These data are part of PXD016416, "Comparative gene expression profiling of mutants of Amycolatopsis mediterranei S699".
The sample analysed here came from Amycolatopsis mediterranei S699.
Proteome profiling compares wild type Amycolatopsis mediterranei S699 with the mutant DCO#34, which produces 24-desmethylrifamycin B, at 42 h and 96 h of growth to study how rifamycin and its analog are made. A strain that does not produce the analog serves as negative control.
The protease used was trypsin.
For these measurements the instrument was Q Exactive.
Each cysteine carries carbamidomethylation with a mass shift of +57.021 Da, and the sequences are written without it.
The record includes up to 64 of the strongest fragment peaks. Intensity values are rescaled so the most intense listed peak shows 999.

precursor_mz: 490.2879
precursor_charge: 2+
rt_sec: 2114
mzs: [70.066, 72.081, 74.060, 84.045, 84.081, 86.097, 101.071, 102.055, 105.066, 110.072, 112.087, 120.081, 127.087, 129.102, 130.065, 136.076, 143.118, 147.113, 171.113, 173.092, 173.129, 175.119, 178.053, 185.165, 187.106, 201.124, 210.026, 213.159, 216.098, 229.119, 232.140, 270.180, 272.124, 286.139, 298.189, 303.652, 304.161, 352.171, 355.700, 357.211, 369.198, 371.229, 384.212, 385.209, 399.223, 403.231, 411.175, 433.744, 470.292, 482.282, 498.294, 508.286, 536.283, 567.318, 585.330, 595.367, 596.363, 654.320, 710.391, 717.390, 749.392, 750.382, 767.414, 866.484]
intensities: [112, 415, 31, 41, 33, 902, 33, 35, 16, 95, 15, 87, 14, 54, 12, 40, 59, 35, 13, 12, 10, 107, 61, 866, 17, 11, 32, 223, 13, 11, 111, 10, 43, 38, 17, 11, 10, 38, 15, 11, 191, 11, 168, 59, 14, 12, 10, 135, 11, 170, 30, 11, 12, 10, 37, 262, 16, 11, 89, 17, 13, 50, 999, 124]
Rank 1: LVGDLLHGR
Assignment confidence: 99%
Theoretical neutral mass: 978.5611 Da
Precursor error: +0.2 ppm
Explained intensity: 85%
Cleavages seen: 8 of 8
From protein: Phosphoserine phosphatase (RAM_02430, A0A9R0NQW7)
Residues: 166-174
Organism: Amycolatopsis mediterranei
Observed mass: 978.561 Da
Matched peaks: 175.119 is y1; 232.140 is y2; 369.198 is y3; 482.282 is y4; 595.367 is y5; 298.189 is y5++; 710.391 is y6; 355.700 is y6++; 767.414 is y7; 384.212 is y7++; 866.484 is y8; 433.744 is y8++; 213.159 is b2; 270.180 is b3; 385.209 is b4; 498.294 is b5; 403.231 is b8++; 352.171 is y3-NH3; 750.382 is y7-NH3; 185.165 is a2; 357.211 is a4; 470.292 is a5; 201.124 is DL-CO internal; 229.119 is DL internal; 272.124 is VGD internal; 286.139 is GDL internal; 399.223 is GDLL internal; 72.081 is imm V; 86.097 is imm L/I; 110.072 is imm H; 112.087 is imm R-NH3